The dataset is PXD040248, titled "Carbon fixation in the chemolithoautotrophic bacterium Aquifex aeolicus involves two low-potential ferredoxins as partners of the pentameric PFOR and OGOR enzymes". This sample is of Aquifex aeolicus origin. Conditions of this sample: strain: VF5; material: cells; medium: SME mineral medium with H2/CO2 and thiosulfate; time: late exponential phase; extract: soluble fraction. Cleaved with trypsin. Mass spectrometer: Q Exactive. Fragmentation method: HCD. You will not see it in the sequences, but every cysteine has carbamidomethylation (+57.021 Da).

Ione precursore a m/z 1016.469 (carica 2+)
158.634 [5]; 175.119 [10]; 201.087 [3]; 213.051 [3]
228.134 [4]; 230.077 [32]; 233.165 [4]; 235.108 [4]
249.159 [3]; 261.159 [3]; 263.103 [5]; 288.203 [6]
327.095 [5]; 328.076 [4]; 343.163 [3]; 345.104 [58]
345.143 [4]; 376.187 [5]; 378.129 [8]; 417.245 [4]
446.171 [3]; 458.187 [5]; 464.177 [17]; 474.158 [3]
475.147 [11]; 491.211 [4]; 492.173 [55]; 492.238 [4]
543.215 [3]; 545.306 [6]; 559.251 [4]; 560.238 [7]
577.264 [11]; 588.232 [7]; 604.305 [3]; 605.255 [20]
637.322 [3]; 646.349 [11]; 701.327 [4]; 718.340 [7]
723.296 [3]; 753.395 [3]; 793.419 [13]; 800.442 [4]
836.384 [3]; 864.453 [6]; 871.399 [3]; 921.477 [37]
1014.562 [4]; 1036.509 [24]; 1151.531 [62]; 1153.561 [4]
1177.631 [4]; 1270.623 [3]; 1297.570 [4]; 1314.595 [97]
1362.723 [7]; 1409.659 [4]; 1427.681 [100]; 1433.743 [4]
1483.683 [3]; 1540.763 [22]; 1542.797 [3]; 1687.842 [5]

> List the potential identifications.
  NDDFILYDDGAFTQELR [0.99]

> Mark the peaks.
175.119 -> y1, 213.051 -> b2-NH3, 230.077 -> b2, 233.165 -> int. FI-CO, 235.108 -> int. DF-CO, 261.159 -> int. FI, 263.103 -> int. DF, 288.203 -> y2, 327.095 -> b3-H2O, 328.076 -> b3-NH3, 345.104 -> b3, 376.187 -> int. DFI, 378.129 -> int. DDF, 417.245 -> y3, 464.177 -> a4, 474.158 -> b4-H2O, 475.147 -> b4-NH3, 491.211 -> int. DDFI, 492.173 -> b4, 545.306 -> y4, 577.264 -> a5, 588.232 -> b5-NH3, 605.255 -> b5, 646.349 -> y5, 718.340 -> b6, 793.419 -> y6, 864.453 -> y7, 921.477 -> y8, 1036.509 -> y9, 1151.531 -> y10, 1297.570 -> y11-NH3, 1314.595 -> y11, 1409.659 -> y12-H2O, 1427.681 -> y12, 1540.763 -> y13, 1687.842 -> y14

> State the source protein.
CRISPR associated protein Cas6 C-terminal domain-containing protein (aq_173, O66560), residues 150 to 166.